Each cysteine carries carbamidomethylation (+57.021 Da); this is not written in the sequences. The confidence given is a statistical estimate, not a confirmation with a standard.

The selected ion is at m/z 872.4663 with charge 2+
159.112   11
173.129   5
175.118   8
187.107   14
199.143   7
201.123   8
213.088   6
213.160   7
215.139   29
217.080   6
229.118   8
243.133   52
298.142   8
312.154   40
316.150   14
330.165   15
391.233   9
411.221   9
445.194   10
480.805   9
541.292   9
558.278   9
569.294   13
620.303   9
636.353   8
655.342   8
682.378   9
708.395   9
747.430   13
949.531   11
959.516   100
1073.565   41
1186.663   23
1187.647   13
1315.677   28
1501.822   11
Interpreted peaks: 391.233 is y3 +LMK | 747.430 is y7 | 959.516 is y9 +PD | 1073.565 is y10 +N | 1186.663 is y11 +L | 1315.677 is y12 +E | 1501.822 is y14 +SV | 243.133 is b2 +IE | 330.165 is b3 +S | 558.278 is b5 +VE | 312.154 is b3-18 | 411.221 is b4-18 | 215.139 is a2 | 159.112 is SV-28 internal | 173.129 is LS-28 internal | 187.107 is SV internal | 201.123 is LS internal | 213.088 is PD internal | 213.160 is VL internal | 217.080 is ES internal | 229.118 is VE internal | 316.150 is ESV internal | 445.194 is ESVE internal | 569.294 is PDLSGV internal
Leading candidate: IESVELNPDLSGVLMK 99%
Mods: none
Formula: C76H130N18O26S
Error: +3.2 ppm
Intensity explained: 82%
Cleavages seen: 8 of 15
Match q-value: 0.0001
From protein: Mce/MlaD domain-containing protein (PA4689, Q9HVA6)
Residues: 545-560
Species: Pseudomonas aeruginosa
Measured neutral mass: 1742.918 Da
Residues the ladder does not order: I1-E2, P8-D9, L10-V13, L14-K16

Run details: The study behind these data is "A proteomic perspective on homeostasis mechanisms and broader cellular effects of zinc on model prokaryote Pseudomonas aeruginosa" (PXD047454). This one is from Pseudomonas aeruginosa PAO1. Protease for the digest: trypsin. Instrument | Q Exactive.